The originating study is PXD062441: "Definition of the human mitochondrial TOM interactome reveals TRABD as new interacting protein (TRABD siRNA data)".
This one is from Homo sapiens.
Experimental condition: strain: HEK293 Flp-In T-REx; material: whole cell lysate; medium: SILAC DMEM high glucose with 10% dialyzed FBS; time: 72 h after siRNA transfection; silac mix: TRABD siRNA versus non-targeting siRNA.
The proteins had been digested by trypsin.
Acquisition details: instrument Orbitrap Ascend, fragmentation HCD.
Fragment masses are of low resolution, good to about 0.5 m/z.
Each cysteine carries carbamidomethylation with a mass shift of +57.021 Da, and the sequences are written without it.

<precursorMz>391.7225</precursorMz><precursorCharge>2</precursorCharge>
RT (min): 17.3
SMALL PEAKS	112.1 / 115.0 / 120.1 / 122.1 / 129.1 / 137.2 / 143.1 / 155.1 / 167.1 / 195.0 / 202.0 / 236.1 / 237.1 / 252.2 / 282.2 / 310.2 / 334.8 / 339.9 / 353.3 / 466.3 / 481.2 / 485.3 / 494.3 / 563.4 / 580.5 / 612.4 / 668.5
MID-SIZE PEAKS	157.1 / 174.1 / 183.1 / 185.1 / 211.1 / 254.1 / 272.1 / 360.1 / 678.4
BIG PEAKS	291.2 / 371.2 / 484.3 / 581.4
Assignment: NSPLVSR[+10.0083] (0.99)
Modifications: a heavy SILAC label on R7
Molecular formula: C26[13C]6H57N7[15N]4O11
Calculated mass: 781.4322 Da
Mass error: -2.2 ppm
Bond coverage: 5 of 6
From protein: Malate dehydrogenase, mitochondrial (MDH2, P40926)
Protein's organism: Homo sapiens
Precursor neutral mass: 781.430 Da
Ion assignments: 272.1 [y2] | 371.2 [y3] | 484.3 [y4] | 581.4 [y5] | 291.2 [y5(2+)] | 668.5 [y6] | 334.8 [y6(2+)] | 202.0 [b2] | 167.1 [y1-18] | 254.1 [y2-18] | 353.3 [y3-18] | 466.3 [y4-18] | 563.4 [y5-18] | 494.3 [b5-17] | 174.1 [a2] | 185.1 [y1 or b2-17] | 485.3 [y4+i]